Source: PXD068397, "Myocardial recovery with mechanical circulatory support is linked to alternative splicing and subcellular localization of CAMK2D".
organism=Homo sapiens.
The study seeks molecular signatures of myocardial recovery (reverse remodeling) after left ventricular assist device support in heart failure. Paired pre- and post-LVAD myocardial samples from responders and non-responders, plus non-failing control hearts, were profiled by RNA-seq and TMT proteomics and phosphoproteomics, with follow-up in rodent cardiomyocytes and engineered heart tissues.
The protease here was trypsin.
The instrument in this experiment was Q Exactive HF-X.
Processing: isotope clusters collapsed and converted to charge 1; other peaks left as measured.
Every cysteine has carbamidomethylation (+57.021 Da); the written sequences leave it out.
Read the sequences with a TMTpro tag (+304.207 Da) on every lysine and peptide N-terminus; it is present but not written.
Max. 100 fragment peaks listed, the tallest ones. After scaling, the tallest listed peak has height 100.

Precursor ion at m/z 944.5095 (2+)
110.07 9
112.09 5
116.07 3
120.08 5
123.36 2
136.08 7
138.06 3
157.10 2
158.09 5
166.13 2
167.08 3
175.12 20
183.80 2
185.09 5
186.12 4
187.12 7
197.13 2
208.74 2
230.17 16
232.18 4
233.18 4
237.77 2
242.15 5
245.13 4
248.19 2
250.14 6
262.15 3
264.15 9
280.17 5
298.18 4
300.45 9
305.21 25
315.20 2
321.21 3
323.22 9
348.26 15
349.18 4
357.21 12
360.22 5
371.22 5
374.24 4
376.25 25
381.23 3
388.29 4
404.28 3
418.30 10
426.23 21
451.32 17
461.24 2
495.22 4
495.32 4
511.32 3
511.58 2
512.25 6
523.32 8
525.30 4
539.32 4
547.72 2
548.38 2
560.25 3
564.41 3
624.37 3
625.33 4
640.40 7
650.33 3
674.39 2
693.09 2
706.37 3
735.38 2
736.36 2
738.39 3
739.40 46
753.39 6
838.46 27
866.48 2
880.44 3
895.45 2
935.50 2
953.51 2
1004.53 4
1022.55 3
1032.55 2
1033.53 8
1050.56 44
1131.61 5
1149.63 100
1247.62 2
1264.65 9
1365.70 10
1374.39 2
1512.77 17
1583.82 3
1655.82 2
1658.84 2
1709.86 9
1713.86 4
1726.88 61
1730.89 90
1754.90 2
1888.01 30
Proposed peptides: {"AFTDVPSIQIYSSR": "very high, 99%"}
Monoisotopic mass: 1887.0063 Da
Precursor mass error: -1.0 ppm
Matched intensity: 57%
Bonds covered: 13 of 13
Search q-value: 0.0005
Organism: Homo sapiens
Order not fixed by the main ion series: none
Fragment matches:
imm R-NH3	112.09
imm F	120.08
imm Y	136.08
internal PS-CO	157.10
y1-NH3	158.09
internal PS-H2O	167.08
y1	175.12
internal PS	185.09
internal VP	197.13
internal IQ	242.15
y2-NH3	245.13
y2	262.15
internal PSI-H2O	280.17
internal PSI	298.18
cleaved tag	305.21
a1	348.26
y3	349.18
b1	376.25
internal PSIQ	426.23
y4-NH3	495.22
a2	495.32
y4	512.25
b2	523.32
internal PSIQI	539.32
b3	624.37
y5	625.33
y6-H2O	735.38
y6-NH3	736.36
b4	739.40
y6	753.39
b5	838.46
y7	866.48
y8	953.51
b7-H2O	1004.53
b7	1022.55
y9-H2O	1032.55
y9-NH3	1033.53
y9	1050.56
y10-H2O	1131.61
y10	1149.63
y11-NH3	1247.62
y11	1264.65
y12	1365.70
y13	1512.77
precursor	1888.01